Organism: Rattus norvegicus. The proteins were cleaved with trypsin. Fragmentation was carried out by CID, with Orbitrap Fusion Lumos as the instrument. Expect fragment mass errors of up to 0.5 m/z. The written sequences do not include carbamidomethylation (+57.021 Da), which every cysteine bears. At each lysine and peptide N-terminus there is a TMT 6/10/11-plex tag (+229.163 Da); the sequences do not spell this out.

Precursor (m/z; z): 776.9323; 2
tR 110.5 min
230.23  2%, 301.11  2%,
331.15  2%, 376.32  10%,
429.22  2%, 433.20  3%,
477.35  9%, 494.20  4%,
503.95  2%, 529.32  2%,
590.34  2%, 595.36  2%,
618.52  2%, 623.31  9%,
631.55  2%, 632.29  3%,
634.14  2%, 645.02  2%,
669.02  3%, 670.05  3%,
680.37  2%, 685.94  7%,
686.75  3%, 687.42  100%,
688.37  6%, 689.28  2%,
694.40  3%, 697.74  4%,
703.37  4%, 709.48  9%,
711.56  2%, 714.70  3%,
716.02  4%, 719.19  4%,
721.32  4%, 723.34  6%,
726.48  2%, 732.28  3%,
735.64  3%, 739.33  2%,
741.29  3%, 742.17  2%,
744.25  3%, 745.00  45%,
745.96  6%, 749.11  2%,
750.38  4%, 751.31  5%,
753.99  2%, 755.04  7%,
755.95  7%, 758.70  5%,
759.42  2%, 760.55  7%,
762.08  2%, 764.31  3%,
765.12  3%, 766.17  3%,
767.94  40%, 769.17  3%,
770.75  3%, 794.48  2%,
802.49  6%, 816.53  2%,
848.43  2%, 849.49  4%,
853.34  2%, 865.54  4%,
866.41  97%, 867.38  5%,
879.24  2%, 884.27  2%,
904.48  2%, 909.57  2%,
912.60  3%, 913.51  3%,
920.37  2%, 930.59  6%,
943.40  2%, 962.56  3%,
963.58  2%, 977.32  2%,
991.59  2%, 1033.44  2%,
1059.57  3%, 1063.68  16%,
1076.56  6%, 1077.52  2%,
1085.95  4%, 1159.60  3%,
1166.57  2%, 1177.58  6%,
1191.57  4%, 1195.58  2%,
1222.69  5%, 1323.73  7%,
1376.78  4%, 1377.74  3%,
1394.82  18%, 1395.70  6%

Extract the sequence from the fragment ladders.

From precursor m/z 776.9323 and charge 2+, the neutral mass comes to 1551.850 Da.

Reading from the C-terminal end, the y series starts at water plus a proton (19.018):
y1 376.32: +357.30 = K(+229.16)
y2 477.35: +101.03 = T
y4 687.42: +210.07 = possibly L/I + P
y5 802.49: +115.07 = D
y6 930.59: +128.10 = Q
y8 1222.69: +292.10 = possibly E + Y
Delta mass, final y ion to intact peptide (MH+): 330.17 = T with the terminal +229.16

b fragments, read from the N-terminus, starting with one proton (1.007):
b1 331.15: +330.14 = T with the terminal +229.16
b2 494.20: +163.05 = Y
b3 623.31: +129.11 = E
b4 751.31: +128.00 = Q
b5 866.41: +115.10 = D
b7 1076.56: +210.15 = possibly L/I + P
b8 1177.58: +101.02 = T
Difference between MH+ less water and the last b ion: 357.27 = K(+229.16)

Partial sequence: TYEQD[210.15 Da]TK.

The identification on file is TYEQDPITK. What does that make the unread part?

210.15 = PI (calculated 210.137)
The whole peptide comes to 1551.855 Da, against 1551.850 measured.

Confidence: 0.99
Peak assignments: 331.15 -> b1, 376.32 -> y1, 477.35 -> y2, 494.20 -> b2, 595.36 -> a3, 623.31 -> b3, 687.42 -> y4, 688.37 -> y4 iso1, 723.34 -> a4, 751.31 -> b4, 767.94 -> precursor-H2O++, 802.49 -> y5, 848.43 -> b5-H2O, 866.41 -> b5, 867.38 -> b5 iso1, 912.60 -> y6-H2O, 913.51 -> y6-NH3, 930.59 -> y6, 1076.56 -> b7, 1077.52 -> b7 iso1, 1159.60 -> b8-H2O, 1177.58 -> b8, 1222.69 -> y8